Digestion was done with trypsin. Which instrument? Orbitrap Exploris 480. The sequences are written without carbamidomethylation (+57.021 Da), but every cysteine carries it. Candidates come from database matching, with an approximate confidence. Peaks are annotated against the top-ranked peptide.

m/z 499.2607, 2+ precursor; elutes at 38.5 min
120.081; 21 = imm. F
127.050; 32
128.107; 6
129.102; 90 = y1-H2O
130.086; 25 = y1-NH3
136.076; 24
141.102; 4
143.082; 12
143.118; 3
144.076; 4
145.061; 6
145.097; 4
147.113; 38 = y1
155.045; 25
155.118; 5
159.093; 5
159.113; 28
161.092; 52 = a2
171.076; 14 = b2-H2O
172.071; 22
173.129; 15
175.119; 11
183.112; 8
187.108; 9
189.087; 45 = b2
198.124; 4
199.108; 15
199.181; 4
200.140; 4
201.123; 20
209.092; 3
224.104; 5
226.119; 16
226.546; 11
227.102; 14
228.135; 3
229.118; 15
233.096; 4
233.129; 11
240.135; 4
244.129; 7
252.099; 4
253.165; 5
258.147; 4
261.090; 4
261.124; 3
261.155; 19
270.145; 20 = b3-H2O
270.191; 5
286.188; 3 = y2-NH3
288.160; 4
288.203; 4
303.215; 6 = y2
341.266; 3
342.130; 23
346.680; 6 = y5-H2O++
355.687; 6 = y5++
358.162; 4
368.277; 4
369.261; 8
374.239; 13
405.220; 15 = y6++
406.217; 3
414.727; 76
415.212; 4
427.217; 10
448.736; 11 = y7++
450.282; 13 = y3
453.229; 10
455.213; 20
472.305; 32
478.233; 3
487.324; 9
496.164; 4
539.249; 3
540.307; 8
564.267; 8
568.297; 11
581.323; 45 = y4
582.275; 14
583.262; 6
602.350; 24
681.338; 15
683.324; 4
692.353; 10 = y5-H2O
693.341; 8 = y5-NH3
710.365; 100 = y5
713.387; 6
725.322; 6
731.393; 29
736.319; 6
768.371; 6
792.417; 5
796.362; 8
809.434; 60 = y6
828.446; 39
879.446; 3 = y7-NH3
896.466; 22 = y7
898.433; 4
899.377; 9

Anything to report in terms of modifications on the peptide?
No, nothing to report.

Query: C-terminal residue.
It is lysine (K).

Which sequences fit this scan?
- TSVEMFRK [high, 99%]

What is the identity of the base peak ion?
The peak at m/z 710.365 comes from y5, that is, the last 5 residues (EMFRK), charge 1+.